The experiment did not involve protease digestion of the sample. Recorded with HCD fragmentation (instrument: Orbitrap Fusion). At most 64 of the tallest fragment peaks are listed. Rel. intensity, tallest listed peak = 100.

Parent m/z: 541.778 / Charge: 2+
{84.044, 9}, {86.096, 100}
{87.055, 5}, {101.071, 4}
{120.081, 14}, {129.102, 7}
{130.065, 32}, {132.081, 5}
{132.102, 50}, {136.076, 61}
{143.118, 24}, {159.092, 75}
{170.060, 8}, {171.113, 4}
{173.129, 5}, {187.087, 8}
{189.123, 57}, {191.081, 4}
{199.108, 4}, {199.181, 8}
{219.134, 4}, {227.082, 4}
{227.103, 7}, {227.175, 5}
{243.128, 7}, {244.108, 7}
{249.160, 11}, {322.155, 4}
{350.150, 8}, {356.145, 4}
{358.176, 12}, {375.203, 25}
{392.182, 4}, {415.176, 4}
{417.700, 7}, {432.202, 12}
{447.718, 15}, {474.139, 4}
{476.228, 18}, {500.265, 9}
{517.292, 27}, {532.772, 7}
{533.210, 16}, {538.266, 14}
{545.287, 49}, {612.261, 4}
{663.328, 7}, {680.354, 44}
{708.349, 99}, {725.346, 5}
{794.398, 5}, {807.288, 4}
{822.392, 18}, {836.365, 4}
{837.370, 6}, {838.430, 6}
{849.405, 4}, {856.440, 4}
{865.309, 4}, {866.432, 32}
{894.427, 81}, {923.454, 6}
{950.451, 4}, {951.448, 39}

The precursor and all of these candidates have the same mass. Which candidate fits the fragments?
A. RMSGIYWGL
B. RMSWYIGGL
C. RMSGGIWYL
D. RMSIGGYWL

(A)
Matched b and y ions: 11 for A, 6 for B, 4 for C and 5 for D.

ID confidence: 0.99
Annotated peaks:
86.10	Imm-L/I
132.10	y1
136.08	Imm-Y
159.09	Imm-W
171.11	y2-H2O
189.12	y2
244.11	WG internal
322.16	YW-CO internal
350.15	YW internal
375.20	y3
415.18	b4-NH3
432.20	b4
447.72	b7^2
476.23	b8^2
517.29	a5
532.77	prec-H2O^2
538.27	y4
545.29	b5
680.35	a6
708.35	b6
866.43	a7
894.43	b7
923.45	a8
951.45	b8